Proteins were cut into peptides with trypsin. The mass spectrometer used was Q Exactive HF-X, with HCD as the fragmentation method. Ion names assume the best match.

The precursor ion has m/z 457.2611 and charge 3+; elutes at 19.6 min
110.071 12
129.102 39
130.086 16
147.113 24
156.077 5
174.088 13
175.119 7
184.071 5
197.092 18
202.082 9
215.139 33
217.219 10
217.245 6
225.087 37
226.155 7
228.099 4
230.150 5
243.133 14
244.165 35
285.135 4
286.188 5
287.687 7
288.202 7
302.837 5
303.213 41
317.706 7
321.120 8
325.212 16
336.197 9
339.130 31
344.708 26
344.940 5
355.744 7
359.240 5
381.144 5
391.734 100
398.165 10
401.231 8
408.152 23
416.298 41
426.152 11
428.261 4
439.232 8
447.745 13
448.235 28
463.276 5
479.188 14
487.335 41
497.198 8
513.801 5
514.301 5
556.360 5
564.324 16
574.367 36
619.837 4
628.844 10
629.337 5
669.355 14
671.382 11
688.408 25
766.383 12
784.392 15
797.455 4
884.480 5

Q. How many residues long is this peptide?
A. Number of residues: 12.

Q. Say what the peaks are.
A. 147.113 is y_1 +K | 244.165 is y_2 +P | 669.355 is y_6 | 797.455 is y_7 +K | 463.276 is y_8^2 +K | 513.801 is y_9^2 +T | 564.324 is y_10^2 +T | 628.844 is y_11^2 +E | 243.133 is b_2 +LE | 129.102 is y_1-H2O | 130.086 is y_1-NH3 | 226.155 is y_2-H2O | 619.837 is y_11-H2O^2 | 215.139 is a_2 | 514.301 is y_9^2+i

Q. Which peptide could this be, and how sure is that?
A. LETTKKPDNVPK
Reliability: 0.99

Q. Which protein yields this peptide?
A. E3 ubiquitin-protein ligase BRE1A (Rnf20, Q5DTM8), residues 891 to 902.

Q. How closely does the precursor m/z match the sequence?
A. Using the theoretical m/z of 457.2610, one obtains an error of +0.1 ppm.

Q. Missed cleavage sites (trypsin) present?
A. missed=1; after K5.